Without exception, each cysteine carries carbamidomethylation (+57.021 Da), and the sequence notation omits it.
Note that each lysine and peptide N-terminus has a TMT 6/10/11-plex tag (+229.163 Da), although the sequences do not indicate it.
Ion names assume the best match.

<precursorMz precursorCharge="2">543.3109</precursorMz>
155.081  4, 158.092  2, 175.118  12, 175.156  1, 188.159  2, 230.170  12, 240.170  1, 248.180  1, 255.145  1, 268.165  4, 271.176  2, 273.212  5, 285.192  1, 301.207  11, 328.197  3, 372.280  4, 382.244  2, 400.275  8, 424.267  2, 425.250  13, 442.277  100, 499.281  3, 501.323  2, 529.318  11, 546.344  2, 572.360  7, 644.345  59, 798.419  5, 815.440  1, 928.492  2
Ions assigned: y1 +R = 175.12; y4 +PGI = 442.28; b1 +A = 301.21; b2 +V = 400.28; b3 +E = 529.32; b4 +D = 644.35; b6 +PG = 798.42; y1-NH3 = 158.09; y2-NH3 = 271.18; y3-NH3 = 328.20; y4-H2O = 424.27; y4-NH3 = 425.25; a1 = 273.21; a2 = 372.28; a3 = 501.32; int. PG = 155.08; int. PGI = 268.17; tag ion = 230.17
Best candidate: AVEDPGIR 0.99
Modified residues: only the fixed ones
Chemical formula: C44[13C]4H81N12[15N]O15
Calculated monoisotopic mass: 1084.6080 Da
Error: -0.7 ppm
Backbone bonds with an ion: 6 of 7
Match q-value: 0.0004
From protein: Stalled ribosome sensor GCN1 (Gcn1, E9PVA8)
Measured neutral mass: 1084.607 Da
Residues whose order the peaks leave open: P5-G6

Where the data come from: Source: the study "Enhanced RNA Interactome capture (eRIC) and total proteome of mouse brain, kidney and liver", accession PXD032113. Organism of origin: Mus musculus. Experimental condition: strain: C57BL/6J; genotype: wild type. The peptides come from proteins digested with trypsin. Measurements were performed with Orbitrap Fusion Lumos as the instrument.